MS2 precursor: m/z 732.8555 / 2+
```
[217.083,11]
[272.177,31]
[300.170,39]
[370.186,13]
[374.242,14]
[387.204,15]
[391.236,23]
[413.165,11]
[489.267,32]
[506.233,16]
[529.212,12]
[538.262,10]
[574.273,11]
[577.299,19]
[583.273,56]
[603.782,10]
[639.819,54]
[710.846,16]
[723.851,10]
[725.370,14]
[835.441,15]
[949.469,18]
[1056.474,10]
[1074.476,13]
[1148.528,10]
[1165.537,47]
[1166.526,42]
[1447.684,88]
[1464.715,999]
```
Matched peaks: 272.18 a2, 300.17 b2, 387.20 b3, 391.24 y3, 574.27 y10-H2O++, 577.30 y5, 583.27 y10++, 639.82 y11++, 723.85 prec-H2O++, 949.47 y8, 1056.47 b9-H2O, 1074.48 b9, 1148.53 y10-NH3, 1165.54 y10
Proposed peptides: {"WISEDEKADMLK": 0.99}
Mods: none; Theoretical neutral mass: 1463.6966 Da; Precursor mass error: -0.1 ppm; Cleavages seen: 6 of 11; From protein: Glycosyltransferase (CCNA_01065, A0A0H3C5G2); Protein positions: 235-246; Protein's organism: Caulobacter vibrioides; Observed mass: 1463.696 Da; Residues the ladder does not order: D5-K7, A8-D9, M10-K12

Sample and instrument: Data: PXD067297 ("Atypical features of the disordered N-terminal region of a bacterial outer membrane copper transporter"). In terms of species, the sample is from Caulobacter vibrioides NA1000. Experimental condition: strain: NA1000; medium: PYE. The digestion used trypsin. Instrument used: timsTOF Pro.